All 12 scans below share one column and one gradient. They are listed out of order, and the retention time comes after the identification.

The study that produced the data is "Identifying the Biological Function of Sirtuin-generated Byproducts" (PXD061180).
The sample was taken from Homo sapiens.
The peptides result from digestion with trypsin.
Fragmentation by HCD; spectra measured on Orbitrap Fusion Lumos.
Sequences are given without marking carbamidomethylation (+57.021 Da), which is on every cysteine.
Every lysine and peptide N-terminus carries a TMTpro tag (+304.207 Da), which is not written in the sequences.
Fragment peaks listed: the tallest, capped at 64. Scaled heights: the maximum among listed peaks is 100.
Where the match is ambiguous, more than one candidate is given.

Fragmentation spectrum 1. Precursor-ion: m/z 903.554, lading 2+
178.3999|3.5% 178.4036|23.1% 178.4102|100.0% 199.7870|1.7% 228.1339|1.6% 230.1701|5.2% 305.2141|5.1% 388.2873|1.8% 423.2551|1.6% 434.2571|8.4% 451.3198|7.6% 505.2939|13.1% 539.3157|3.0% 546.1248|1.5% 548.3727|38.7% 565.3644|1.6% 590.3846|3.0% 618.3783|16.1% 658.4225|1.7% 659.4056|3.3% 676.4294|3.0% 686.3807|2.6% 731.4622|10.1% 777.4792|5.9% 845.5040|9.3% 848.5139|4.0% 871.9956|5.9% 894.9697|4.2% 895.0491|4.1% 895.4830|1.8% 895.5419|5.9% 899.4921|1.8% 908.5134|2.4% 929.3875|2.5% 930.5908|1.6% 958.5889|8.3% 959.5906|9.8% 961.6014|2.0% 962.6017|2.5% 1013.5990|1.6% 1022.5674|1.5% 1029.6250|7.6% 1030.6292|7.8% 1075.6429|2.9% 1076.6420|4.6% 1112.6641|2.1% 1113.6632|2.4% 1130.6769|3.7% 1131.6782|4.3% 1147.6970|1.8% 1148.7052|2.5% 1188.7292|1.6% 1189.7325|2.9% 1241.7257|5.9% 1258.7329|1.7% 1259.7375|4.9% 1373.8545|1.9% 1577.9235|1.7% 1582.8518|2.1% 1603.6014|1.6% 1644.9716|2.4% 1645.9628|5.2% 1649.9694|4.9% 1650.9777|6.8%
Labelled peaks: 451.3198 y1+ +K, 548.3727 y2+ +P, 676.4294 y3+ +Q, 777.4792 y4+ +T, 848.5139 y5+ +A, 961.6014 y6+ +L, 1075.6429 y7+ +N, 1188.7292 y8+ +I, 434.2571 b1+ +E, 505.2939 b2+ +A, 618.3783 b3+ +I, 731.4622 b4+ +I, 845.5040 b5+ +N, 958.5889 b6+ +L, 1029.6250 b7+ +A, 1130.6769 b8+ +T, 1258.7329 b9+ +Q, 658.4225 y3-H2O+, 659.4056 y3-NH3+, 1112.6641 b8-H2O+, 590.3846 a3+, 930.5908 a6+, 305.2141 whole tag, 959.5906 b6+ M+1, 1030.6292 b7+ M+1, 1113.6632 b8-H2O+ M+1, 1131.6782 b8+ M+1
Candidate sequences:
1. EAIINLATQPK, 99%
Retention time: 53.6 min

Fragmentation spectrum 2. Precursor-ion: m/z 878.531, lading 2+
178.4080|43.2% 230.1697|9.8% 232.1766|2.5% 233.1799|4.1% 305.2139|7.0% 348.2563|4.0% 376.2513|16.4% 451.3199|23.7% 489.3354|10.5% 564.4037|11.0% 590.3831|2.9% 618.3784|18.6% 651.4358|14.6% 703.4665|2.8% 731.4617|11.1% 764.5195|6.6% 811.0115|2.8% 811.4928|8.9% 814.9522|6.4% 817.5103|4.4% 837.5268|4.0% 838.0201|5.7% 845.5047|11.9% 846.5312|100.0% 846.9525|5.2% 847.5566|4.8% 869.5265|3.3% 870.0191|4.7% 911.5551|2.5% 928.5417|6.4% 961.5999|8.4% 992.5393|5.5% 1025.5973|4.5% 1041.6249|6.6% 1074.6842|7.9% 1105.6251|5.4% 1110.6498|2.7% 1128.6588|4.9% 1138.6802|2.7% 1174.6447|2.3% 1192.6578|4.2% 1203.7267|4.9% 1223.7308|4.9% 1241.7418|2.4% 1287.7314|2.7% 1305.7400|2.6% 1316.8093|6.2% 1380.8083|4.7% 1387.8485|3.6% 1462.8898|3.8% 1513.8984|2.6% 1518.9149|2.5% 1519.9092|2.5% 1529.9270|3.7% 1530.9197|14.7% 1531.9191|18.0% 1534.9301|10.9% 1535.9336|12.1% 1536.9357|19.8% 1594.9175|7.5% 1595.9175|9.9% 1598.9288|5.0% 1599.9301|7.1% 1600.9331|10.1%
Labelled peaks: 451.3199 y1+ +K, 564.4037 y2+ +L, 651.4358 y3+ +S, 764.5195 y4+ +L, 911.5551 y5+ +M[Oxidation], 1025.5973 y6+ +N, 1138.6802 y7+ +L, 1380.8083 y9+ +LE, 376.2513 b1+ +A, 489.3354 b2+ +L, 618.3784 b3+ +E, 731.4617 b4+ +L, 845.5047 b5+ +N, 992.5393 b6+ +M[Oxidation], 1105.6251 b7+ +L, 1192.6578 b8+ +S, 1305.7400 b9+ +L, 847.5566 y5-CH4SO+, 961.5999 y6-CH4SO+, 1074.6842 y7-CH4SO+, 1203.7267 y8-CH4SO+, 1316.8093 y9-CH4SO+, 928.5417 b6-CH4SO+, 1041.6249 b7-CH4SO+, 1128.6588 b8-CH4SO+, 1174.6447 b8-H2O+, 1241.7418 b9-CH4SO+, 1287.7314 b9-H2O+, 348.2563 a1+, 590.3831 a3+, 703.4665 a4+, 817.5103 a5+, 846.5312 prec-CH4SO++, 869.5265 prec-H2O++, 870.0191 prec-NH3++, 305.2139 whole tag
Candidate sequences:
1. ALELNM[Oxidation]LSLK, 99%
Retention time: 71.3 min

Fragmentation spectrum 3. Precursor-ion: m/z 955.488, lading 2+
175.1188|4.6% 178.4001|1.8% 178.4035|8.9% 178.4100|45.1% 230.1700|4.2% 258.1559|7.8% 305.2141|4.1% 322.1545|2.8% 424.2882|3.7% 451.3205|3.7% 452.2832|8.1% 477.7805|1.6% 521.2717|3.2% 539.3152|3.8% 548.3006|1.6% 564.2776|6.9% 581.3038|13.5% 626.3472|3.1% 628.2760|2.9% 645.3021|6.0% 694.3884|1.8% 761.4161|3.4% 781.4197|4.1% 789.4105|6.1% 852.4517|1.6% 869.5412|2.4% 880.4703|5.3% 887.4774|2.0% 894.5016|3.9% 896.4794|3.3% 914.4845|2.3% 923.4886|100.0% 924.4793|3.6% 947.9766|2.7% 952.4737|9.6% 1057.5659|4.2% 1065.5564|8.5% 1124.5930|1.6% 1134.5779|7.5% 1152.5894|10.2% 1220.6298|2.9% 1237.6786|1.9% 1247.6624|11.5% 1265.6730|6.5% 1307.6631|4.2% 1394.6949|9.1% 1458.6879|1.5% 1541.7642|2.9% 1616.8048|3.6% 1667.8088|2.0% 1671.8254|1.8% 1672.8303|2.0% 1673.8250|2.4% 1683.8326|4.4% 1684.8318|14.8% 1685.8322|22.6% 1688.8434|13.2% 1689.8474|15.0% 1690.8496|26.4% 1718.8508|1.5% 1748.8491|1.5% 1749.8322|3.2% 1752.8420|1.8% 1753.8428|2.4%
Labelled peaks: 175.1188 y1+ +R, 322.1545 y2+ +M[Oxidation], 645.3021 y5+ +PPE, 1458.6879 y12+, 452.2832 b1+ +F, 539.3152 b2+ +S, 626.3472 b3+ +S, 789.4105 b4+ +Y, 952.4737 b5+ +Y, 1065.5564 b6+ +L, 1152.5894 b7+ +S, 1265.6730 b8+ +L, 258.1559 y2-CH4SO+, 581.3038 y5-CH4SO+, 628.2760 y5-NH3+, 694.3884 y6-CH4SO+, 781.4197 y7-CH4SO+, 894.5016 y8-CH4SO+, 1057.5659 y9-CH4SO+, 1220.6298 y10-CH4SO+, 1307.6631 y11-CH4SO+, 1394.6949 y12-CH4SO+, 1134.5779 b7-H2O+, 1247.6624 b8-H2O+, 424.2882 a1+, 761.4161 a4+, 924.4793 a5+, 1124.5930 a7+, 1237.6786 a8+, 923.4886 prec-CH4SO++, 305.2141 whole tag
Candidate sequences:
1. FSSYYLSLPPEM[Oxidation]R, 99%
Retention time: 61.5 min

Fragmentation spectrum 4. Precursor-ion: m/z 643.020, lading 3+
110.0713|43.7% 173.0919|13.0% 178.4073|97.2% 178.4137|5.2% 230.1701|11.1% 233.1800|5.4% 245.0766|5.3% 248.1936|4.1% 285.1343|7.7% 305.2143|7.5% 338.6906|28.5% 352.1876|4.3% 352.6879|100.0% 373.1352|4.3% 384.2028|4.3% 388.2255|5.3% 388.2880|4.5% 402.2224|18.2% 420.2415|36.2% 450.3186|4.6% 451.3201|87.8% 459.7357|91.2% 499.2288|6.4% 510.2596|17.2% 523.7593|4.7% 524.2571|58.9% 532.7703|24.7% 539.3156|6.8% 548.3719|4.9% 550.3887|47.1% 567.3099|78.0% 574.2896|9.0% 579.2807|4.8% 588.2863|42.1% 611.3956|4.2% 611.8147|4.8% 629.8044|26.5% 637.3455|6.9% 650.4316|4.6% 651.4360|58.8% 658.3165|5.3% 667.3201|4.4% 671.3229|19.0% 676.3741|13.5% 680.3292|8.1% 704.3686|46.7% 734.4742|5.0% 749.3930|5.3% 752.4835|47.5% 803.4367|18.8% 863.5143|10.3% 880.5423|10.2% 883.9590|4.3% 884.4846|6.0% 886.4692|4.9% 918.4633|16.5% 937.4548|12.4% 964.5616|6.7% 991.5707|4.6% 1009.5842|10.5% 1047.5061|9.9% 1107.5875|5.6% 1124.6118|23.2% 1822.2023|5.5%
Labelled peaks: 451.3201 y1+ +K, 550.3887 y2+ +V, 651.4360 y3+ +T, 752.4835 y4+ +T, 880.5423 y5+ +Q, 1009.5842 y6+ +E, 1124.6118 y7+ +D, 420.2415 b1+ +D, 567.3099 b2+ +F, 704.3686 b3+ +H, 352.6879 b3++, 803.4367 b4+ +V, 402.2224 b4++, 918.4633 b5+ +D, 459.7357 b5++, 1047.5061 b6+ +E, 524.2571 b6++, 588.2863 b7++ +Q, 734.4742 y4-H2O+, 863.5143 y5-NH3+, 991.5707 y6-H2O+, 1107.5875 y7-NH3+, 579.2807 b7-H2O++, 629.8044 b8-H2O++, 680.3292 b9-H2O++, 539.3156 a2+, 676.3741 a3+, 637.3455 prec-NH3+++, 245.0766 internal DE, 285.1343 internal FH, 373.1352 internal DEQ, 384.2028 internal FHV, 499.2288 internal FHVD, 110.0713 immonium H, 305.2143 whole tag
Candidate sequences:
1. DFHVDEQTTVK, 99%
Retention time: 22.2 min

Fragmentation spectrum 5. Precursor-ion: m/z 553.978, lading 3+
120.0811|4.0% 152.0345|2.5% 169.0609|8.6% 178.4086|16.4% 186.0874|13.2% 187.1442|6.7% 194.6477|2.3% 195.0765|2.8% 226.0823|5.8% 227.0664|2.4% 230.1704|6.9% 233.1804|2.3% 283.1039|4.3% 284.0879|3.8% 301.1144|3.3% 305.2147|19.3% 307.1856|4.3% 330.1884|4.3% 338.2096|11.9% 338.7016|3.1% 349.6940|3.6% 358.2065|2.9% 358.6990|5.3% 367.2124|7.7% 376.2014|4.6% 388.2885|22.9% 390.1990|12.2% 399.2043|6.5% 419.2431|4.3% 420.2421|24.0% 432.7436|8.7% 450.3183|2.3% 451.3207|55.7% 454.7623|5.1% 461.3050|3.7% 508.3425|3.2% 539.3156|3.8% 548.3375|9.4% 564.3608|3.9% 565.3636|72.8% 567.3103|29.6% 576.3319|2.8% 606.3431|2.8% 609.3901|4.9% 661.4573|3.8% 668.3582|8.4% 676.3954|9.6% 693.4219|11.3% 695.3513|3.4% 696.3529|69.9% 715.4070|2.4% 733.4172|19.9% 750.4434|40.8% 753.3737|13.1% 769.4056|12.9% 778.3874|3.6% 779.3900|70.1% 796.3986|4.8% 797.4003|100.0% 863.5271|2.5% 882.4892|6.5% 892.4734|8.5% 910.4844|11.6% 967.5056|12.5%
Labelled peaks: 451.3207 y1+ +K, 565.3636 y2+ +N, 693.4219 y3+ +Q, 750.4434 y4+ +G, 863.5271 y5+ +I, 420.2421 b1+ +D, 567.3103 b2+ +F, 696.3529 b3+ +E, 797.4003 b4+ +T, 910.4844 b5+ +I, 967.5056 b6+ +G, 548.3375 y2-NH3+, 676.3954 y3-NH3+, 338.7016 y3-NH3++, 733.4172 y4-NH3+, 367.2124 y4-NH3++, 779.3900 b4-H2O+, 892.4734 b5-H2O+, 539.3156 a2+, 668.3582 a3+, 769.4056 a4+, 882.4892 a5+, 186.0874 internal GQ, 120.0811 immonium F, 305.2147 whole tag
Candidate sequences:
1. DFETIGQNK, 99%
Retention time: 27.8 min

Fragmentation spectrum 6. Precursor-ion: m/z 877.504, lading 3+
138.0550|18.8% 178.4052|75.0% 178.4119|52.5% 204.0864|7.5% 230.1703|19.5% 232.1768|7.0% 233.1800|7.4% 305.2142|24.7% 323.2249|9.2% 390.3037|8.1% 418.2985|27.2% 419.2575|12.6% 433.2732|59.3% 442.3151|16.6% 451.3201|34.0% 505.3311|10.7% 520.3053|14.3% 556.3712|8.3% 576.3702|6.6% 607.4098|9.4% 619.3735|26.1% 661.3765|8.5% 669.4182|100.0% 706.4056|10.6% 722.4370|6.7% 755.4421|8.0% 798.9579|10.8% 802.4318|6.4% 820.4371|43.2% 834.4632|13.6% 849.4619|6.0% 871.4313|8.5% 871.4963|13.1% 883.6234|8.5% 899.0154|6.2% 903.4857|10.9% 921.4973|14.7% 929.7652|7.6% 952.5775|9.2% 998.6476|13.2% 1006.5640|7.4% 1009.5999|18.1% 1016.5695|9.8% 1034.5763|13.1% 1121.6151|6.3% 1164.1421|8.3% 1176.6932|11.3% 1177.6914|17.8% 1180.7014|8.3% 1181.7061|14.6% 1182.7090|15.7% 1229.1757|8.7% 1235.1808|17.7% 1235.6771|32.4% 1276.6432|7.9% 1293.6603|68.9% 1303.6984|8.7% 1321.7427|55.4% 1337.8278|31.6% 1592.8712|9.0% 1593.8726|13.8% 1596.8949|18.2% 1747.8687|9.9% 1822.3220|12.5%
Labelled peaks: 451.3201 y1+ +K, 883.6234 y2+ +K, 442.3151 y2++, 998.6476 y3+ +D, 556.3712 y4++ +I, 1337.8278 y6+ +PE, 669.4182 y6++, 755.4421 y8++ +GD, 798.9579 y9++ +S, 899.0154 y11++ +SI, 1006.5640 y13++ +SQ, 419.2575 b1+ +N, 520.3053 b2+ +T, 619.3735 b3+ +V, 706.4056 b4+ +S, 834.4632 b5+ +Q, 921.4973 b6+ +S, 1034.5763 b7+ +I, 1121.6151 b8+ +S, 1293.6603 b10+ +GD, 1747.8687 b14+, 903.4857 b6-H2O+, 1016.5695 b7-H2O+, 1276.6432 b10-NH3+, 871.4963 prec-H2O+++, 305.2142 whole tag
Candidate sequences:
1. NTVSQSISGDPEIDKK, 90%
Retention time: 27.0 min

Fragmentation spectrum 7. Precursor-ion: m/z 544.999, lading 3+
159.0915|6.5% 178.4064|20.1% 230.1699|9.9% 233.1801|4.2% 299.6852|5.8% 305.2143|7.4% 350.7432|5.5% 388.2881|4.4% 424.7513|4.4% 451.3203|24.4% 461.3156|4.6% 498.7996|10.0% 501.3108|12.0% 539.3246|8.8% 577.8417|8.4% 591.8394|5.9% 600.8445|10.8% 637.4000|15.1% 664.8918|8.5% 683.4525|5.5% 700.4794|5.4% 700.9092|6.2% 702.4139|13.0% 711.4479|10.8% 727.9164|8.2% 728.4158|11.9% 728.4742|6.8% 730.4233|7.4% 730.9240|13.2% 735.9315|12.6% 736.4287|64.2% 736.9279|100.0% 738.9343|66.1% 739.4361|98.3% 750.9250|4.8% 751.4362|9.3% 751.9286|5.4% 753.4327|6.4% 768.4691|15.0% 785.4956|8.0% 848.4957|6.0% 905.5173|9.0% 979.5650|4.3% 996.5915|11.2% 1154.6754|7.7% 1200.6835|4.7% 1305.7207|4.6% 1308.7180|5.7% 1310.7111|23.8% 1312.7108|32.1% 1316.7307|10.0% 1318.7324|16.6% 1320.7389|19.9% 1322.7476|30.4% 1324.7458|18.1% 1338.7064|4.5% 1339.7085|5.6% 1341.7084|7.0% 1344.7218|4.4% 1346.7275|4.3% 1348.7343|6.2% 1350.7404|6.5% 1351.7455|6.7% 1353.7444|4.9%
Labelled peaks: 451.3203 y1+ +K, 637.4000 y2+ +W, 751.4362 y3+ +N, 848.4957 y4+ +P, 424.7513 y4++, 905.5173 y5+ +G, 461.3156 b1+ +R, 728.4742 b4+ +GPL, 785.4956 b5+ +G, 996.5915 b7+ +PN, 498.7996 b7++, 591.8394 b8++ +W, 501.3108 b2-NH3+, 299.6852 b3-NH3++, 711.4479 b4-NH3+, 768.4691 b5-NH3+, 979.5650 b7-NH3+, 700.4794 a4+, 539.3246 prec-NH3+++, 159.0915 immonium W, 305.2143 whole tag
Candidate sequences:
1. RGPLGPNWK, 99%
Retention time: 23.9 min

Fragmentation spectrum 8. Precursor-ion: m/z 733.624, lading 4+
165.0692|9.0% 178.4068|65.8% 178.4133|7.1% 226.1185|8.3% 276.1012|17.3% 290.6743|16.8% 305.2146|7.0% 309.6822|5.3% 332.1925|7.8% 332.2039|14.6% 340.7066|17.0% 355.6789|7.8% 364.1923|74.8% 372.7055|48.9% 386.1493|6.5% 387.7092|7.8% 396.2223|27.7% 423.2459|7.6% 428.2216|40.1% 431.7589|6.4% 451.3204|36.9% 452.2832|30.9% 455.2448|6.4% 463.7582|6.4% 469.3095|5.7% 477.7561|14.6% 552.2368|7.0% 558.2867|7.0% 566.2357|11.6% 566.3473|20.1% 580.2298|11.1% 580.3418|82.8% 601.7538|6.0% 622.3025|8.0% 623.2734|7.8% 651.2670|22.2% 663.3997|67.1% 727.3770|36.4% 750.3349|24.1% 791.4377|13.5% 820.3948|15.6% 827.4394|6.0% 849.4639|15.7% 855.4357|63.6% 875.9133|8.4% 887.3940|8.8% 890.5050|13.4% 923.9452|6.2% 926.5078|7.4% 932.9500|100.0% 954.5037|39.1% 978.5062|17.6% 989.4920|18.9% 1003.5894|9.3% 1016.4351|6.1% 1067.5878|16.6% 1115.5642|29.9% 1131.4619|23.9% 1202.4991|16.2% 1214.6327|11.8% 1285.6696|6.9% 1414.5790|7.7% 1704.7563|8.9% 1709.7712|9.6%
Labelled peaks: 451.3204 y1+ +K, 566.3473 y2+ +D, 663.3997 y3+ +P, 332.2039 y3++, 849.4639 y5+ +DA, 978.5062 y6+ +E, 1115.5642 y7+ +H, 558.2867 y7++, 1214.6327 y8+ +V, 1285.6696 y9+ +A, 820.3948 y12++ +CGH, 932.9500 y14++ +PQ, 622.3025 y14+++, 989.4920 y15++ +L, 452.2832 b1+ +F, 580.3418 b2+ +Q, 727.3770 b3+ +M[Oxidation], 855.4357 b4+ +Q, 954.5037 b5+ +V, 1067.5878 b6+ +L, 875.9133 y13-NH3++, 923.9452 y14-H2O++, 791.4377 b4-CH4SO+, 890.5050 b5-CH4SO+, 1003.5894 b6-CH4SO+, 827.4394 a4+, 926.5078 a5+, 226.1185 internal PQ, 276.1012 internal QM[Oxidation], 386.1493 internal PQC, 580.2298 internal PQCGH, 651.2670 internal PQCGHA, 305.2146 whole tag
Candidate sequences:
1. FQM[Oxidation]QVLPQCGHAVHEDAPDK, 99%
Retention time: 23.3 min

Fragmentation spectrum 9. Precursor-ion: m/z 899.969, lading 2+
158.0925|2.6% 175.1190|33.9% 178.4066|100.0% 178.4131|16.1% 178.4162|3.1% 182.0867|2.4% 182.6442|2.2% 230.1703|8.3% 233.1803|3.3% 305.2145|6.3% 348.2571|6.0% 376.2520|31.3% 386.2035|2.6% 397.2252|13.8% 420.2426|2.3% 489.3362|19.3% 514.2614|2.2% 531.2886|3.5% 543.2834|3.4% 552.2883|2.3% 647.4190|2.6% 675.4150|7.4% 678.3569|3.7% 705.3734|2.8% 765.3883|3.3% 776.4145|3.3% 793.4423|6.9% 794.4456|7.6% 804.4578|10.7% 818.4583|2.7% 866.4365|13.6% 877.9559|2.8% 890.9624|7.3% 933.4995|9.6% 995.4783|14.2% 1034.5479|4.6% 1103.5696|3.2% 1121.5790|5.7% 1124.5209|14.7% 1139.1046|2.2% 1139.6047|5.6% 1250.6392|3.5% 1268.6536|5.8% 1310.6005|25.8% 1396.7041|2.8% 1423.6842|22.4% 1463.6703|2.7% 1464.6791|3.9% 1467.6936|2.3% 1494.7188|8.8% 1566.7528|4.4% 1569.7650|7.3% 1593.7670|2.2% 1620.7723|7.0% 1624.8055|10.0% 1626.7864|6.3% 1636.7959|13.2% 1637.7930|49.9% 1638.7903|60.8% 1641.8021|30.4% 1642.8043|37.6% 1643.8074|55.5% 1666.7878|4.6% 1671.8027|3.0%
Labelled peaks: 175.1190 y1+ +R, 531.2886 y4+ +QLD, 678.3569 y5+ +F, 765.3883 y6+ +S, 866.4365 y7+ +T, 995.4783 y8+ +E, 1124.5209 y9+ +E, 1310.6005 y10+ +W, 1423.6842 y11+ +L, 376.2520 b1+ +A, 489.3362 b2+ +L, 675.4150 b3+ +W, 804.4578 b4+ +E, 933.4995 b5+ +E, 1034.5479 b6+ +T, 1121.5790 b7+ +S, 1268.6536 b8+ +F, 1396.7041 b9+ +Q, 1624.8055 b11+ +LD, 158.0925 y1-NH3+, 386.2035 y3-NH3+, 514.2614 y4-NH3+, 1103.5696 b7-H2O+, 1250.6392 b8-H2O+, 348.2571 a1+, 647.4190 a3+, 890.9624 prec-H2O++, 305.2145 whole tag
Candidate sequences:
1. ALWEETSFQLDR, 99%
Retention time: 64.1 min

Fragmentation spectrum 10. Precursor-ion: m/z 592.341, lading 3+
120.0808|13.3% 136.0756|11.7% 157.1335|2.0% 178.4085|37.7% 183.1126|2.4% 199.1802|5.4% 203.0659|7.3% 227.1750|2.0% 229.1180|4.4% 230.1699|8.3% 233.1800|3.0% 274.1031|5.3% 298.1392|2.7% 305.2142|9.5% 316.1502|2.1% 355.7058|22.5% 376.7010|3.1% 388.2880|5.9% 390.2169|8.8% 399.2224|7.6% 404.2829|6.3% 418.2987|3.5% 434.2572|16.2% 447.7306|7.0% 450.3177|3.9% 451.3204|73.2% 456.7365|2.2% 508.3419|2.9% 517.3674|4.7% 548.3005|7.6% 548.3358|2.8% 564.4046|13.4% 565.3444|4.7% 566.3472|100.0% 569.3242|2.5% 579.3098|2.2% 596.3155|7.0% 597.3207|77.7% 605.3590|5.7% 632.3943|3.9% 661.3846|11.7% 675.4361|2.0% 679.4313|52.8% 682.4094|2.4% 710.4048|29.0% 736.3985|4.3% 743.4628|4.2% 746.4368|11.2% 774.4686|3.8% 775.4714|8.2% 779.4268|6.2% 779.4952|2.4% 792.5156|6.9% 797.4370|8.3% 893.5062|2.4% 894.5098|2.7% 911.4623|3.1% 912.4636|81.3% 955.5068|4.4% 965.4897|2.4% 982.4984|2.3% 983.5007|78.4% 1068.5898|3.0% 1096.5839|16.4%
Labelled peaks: 451.3204 y1+ +K, 566.3472 y2+ +D, 679.4313 y3+ +L, 792.5156 y4+ +L, 434.2572 b1+ +E, 597.3207 b2+ +Y, 710.4048 b3+ +L, 797.4370 b4+ +S, 912.4636 b5+ +D, 983.5007 b6+ +A, 1096.5839 b7+ +L, 548.3358 y2-H2O+, 579.3098 b2-H2O+, 779.4268 b4-H2O+, 965.4897 b6-H2O+, 569.3242 a2+, 682.4094 a3+, 955.5068 a6+, 1068.5898 a7+, 199.1802 internal LL-CO, 203.0659 internal SD, 227.1750 internal LL, 229.1180 internal LD, 274.1031 internal SDA, 298.1392 internal LSD-H2O, 316.1502 internal LSD, 136.0756 immonium Y, 305.2142 whole tag
Candidate sequences:
1. EYLSDALLDK, 99%
Apparently also in the isolation window: VIDNFTSQLK, 3+, precursor 591.69. Ions: 517.3674 b2+, 564.4046 y2+, 632.3943 b3+, 746.4368 b4+, 779.4952 y4+, 893.5062 b5+
Retention time: 62.5 min

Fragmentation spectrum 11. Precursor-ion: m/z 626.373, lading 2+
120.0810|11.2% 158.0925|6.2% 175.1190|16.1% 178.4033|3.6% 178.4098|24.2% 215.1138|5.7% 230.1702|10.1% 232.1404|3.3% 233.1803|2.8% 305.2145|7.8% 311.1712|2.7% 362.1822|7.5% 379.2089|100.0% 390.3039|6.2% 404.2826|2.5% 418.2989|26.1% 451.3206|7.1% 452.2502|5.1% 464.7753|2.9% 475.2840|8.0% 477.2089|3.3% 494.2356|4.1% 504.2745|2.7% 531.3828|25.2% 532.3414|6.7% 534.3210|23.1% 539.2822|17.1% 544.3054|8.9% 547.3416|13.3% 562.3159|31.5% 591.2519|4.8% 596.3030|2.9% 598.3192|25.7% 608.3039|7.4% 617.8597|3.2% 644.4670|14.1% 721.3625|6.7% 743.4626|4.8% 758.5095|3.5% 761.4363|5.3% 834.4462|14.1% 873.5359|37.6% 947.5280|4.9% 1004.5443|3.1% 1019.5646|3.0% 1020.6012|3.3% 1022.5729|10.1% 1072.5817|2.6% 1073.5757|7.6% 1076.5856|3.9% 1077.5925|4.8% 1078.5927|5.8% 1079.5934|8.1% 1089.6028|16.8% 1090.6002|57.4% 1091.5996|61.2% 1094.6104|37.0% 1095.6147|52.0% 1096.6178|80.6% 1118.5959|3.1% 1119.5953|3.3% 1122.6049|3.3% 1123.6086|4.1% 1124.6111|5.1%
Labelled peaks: 175.1190 y1+ +R, 232.1404 y2+ +G, 379.2089 y3+ +F, 494.2356 y4+ +D, 721.3625 y6+ +IN, 834.4462 y7+ +L, 418.2989 b1+ +L, 531.3828 b2+ +L, 644.4670 b3+ +I, 758.5095 b4+ +N, 873.5359 b5+ +D, 1020.6012 b6+ +F, 158.0925 y1-NH3+, 215.1138 y2-NH3+, 362.1822 y3-NH3+, 477.2089 y4-NH3+, 591.2519 y5-NH3+, 390.3039 a1+, 617.8597 prec-NH3++, 120.0810 immonium F, 305.2145 whole tag
Candidate sequences:
1. LLINDFGR, 99%
Retention time: 55.6 min

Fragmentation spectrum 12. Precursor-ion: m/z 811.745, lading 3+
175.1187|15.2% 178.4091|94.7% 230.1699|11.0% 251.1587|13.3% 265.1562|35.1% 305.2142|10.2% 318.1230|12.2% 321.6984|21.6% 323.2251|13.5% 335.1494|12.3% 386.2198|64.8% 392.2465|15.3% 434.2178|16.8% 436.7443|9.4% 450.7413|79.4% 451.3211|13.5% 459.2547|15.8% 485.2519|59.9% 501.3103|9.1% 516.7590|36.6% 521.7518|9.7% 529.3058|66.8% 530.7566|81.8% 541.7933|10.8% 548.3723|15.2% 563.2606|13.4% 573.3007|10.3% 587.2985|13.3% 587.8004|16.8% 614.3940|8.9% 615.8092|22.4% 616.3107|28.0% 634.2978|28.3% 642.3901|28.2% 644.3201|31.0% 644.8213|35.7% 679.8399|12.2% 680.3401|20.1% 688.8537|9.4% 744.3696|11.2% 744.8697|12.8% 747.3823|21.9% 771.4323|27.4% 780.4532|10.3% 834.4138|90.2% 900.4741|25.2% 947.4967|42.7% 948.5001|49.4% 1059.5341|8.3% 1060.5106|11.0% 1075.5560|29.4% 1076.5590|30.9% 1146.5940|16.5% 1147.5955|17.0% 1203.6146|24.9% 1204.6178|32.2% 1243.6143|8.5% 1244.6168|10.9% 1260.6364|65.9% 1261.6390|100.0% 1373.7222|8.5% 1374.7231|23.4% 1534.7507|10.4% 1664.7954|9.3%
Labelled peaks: 175.1187 y1+ +R, 335.1494 y2+ +C, 434.2178 y3+ +V, 563.2606 y4+ +E, 634.2978 y5+ +A, 747.3823 y6+ +L, 834.4138 y7+ +S, 947.4967 y8+ +I, 1075.5560 y9+ +Q, 1146.5940 y10+ +A, 1203.6146 y11+ +G, 1260.6364 y12+ +G, 1373.7222 y13+ +L, 392.2465 b1+ +S, 529.3058 b2+ +H, 265.1562 b2++, 642.3901 b3+ +L, 321.6984 b3++, 771.4323 b4+ +E, 386.2198 b4++, 900.4741 b5+ +E, 450.7413 b5++, 1060.5106 b6+ +C, 530.7566 b6++, 587.2985 b7++ +L, 615.8092 b8++ +G, 644.3201 b9++ +G, 679.8399 b10++ +A, 318.1230 y2-NH3+, 1243.6143 y12-NH3+, 521.7518 b6-H2O++, 501.3103 a2+, 614.3940 a3+, 305.2142 whole tag, 587.8004 b7++ M+1, 616.3107 b8++ M+1, 644.8213 b9++ M+1, 680.3401 b10++ M+1, 948.5001 y8+ M+1, 1076.5590 y9+ M+1, 1147.5955 y10+ M+1, 1204.6178 y11+ M+1, 1244.6168 y12-NH3+ M+1, 1261.6390 y12+ M+1
Candidate sequences:
1. SHLEECLGGAQISLAEVCR, 99%
Retention time: 47.8 min